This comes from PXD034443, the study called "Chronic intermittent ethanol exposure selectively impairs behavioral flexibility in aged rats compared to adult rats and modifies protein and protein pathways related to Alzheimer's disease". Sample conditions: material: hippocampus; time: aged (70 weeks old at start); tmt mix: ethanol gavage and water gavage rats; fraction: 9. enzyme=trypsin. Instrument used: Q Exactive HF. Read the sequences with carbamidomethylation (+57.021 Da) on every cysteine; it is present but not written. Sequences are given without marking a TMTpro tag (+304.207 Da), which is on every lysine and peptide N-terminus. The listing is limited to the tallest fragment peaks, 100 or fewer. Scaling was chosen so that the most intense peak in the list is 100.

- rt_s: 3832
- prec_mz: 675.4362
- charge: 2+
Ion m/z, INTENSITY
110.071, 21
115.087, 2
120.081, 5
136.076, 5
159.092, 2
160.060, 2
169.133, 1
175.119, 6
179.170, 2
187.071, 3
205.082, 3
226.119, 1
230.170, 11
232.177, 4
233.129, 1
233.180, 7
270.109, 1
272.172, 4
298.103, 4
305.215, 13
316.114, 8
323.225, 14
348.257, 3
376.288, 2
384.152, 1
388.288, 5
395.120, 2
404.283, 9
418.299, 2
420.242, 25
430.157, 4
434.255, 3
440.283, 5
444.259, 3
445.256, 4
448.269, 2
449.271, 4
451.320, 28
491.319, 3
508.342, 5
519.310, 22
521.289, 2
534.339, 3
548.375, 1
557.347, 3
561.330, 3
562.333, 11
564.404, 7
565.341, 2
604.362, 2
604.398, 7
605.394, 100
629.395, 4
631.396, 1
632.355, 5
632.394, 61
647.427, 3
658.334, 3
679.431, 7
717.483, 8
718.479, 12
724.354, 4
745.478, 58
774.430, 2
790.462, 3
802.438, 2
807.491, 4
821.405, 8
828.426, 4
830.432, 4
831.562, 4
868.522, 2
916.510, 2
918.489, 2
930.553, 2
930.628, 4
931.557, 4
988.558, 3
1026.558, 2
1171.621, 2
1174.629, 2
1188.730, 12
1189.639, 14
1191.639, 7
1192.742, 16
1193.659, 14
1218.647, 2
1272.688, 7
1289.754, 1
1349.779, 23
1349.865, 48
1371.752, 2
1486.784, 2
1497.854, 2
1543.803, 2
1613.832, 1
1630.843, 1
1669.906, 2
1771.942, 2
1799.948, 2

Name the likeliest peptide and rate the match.
1) DVLIPGK [99%]

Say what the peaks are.
451.320 y1, 508.342 y2, 605.394 y3, 718.479 y4, 831.562 y5, 930.628 y6, 420.242 b1, 519.310 b2, 632.394 b3, 745.478 b4, 491.319 a2, 604.398 a3, 717.483 a4, 1349.865 prec, 305.215 tag ion

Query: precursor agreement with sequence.
Referenced to the computed m/z of 675.4360, the error is +0.2 ppm.

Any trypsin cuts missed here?
None were missed.

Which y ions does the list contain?
y1, y2, y3, y4, y5 and y6.

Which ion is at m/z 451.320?
Peak m/z 451.320 -> y1: the last residue (K), charge 1+.